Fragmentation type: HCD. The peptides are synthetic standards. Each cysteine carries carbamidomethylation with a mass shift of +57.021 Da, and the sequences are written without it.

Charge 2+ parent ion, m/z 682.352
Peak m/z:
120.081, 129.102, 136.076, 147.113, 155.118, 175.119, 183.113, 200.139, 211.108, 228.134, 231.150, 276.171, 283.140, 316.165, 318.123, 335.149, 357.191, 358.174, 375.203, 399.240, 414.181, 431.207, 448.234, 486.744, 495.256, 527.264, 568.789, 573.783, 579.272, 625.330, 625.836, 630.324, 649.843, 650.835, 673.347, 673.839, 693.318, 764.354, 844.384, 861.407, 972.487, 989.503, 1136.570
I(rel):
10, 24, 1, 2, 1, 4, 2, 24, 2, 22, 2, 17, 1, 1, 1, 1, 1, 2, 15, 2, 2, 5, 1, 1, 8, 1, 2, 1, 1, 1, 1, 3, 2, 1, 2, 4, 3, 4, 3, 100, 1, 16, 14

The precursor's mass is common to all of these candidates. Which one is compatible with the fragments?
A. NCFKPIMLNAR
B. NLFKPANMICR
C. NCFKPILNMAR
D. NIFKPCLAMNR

B: NLFKPANMICR.

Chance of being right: 0.99
Matched peaks:
| m/z | ion |
|---|---|
| 861.407 | y7 |
| 200.139 | a2 |
| 228.134 | b2 |
| 276.171 | int(FK) |
| 989.503 | y8 |
| 375.203 | b3 |
| 1136.570 | y9 |
| 120.081 | imm. F |
| 495.256 | y8^2+ |
| 431.207 | y7^2+ |
| 673.839 | p-NH3^2+ |
| 764.354 | y6 |
| 175.119 | y1 |
| 844.384 | y7-NH3 |
| 693.318 | y5 |
| 568.789 | y9^2+ |
| 414.181 | int(PANM) |
| 211.108 | b2-NH3 |
| 358.174 | b3-NH3 |
| 673.347 | p-H2O^2+ |
| 579.272 | y4 |
| 527.264 | int(PANMI) |
| 357.191 | b3-H2O |
| 625.836 | y10^2+ 13C |
| 486.744 | y8-NH3^2+ |
| 335.149 | y2 |
| 625.330 | y10^2+ |
| 283.140 | int(PAN) |
| 448.234 | y3 |
| 318.123 | y2-NH3 |